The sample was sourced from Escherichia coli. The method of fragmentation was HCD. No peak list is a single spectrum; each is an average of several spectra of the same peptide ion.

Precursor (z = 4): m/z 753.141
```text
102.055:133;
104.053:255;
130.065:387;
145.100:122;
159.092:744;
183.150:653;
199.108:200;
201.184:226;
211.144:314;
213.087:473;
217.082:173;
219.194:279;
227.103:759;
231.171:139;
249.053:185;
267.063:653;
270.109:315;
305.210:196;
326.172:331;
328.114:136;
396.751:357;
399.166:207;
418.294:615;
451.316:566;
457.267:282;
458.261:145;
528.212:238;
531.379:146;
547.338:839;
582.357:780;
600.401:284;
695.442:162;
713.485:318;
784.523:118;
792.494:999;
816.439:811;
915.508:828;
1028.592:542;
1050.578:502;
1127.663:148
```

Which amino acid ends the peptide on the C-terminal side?
K, lysine.

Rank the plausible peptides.
[+304.2054]-IEPGDVLVTDMTDPDWEPIMK[+304.2054]
Confidence in the match: firm, 99%

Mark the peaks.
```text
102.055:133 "E immonium";
104.053:255 "M immonium";
130.065:387 "?";
145.100:122 "?";
159.092:744 "W immonium";
183.150:653 "internal-PI-28";
199.108:200 "internal-EP-28";
201.184:226 "?";
211.144:314 "internal-PI";
213.087:473 "internal-DP";
217.082:173 "internal-TD";
219.194:279 "?";
227.103:759 "internal-EP";
231.171:139 "?";
249.053:185 "?";
267.063:653 "?";
270.109:315 "internal-PGD";
305.210:196 "intact tag";
326.172:331 "?";
328.114:136 "internal-DPD";
396.751:357 "y4^2";
399.166:207 "internal-PDW";
418.294:615 "b1";
451.316:566 "y1";
457.267:282 "?";
458.261:145 "?";
528.212:238 "internal-PDWE";
531.379:146 "?";
547.338:839 "b2";
582.357:780 "y2";
600.401:284 "?";
695.442:162 "y3";
713.485:318 "?";
784.523:118 "?";
792.494:999 "y4";
816.439:811 "b5";
915.508:828 "b6";
1028.592:542 "b7";
1050.578:502 "?";
1127.663:148 "b8"
```

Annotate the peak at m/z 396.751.
m/z 396.751 is due to y4^2, that is, the last 4 residues (PIMK), charge 2+.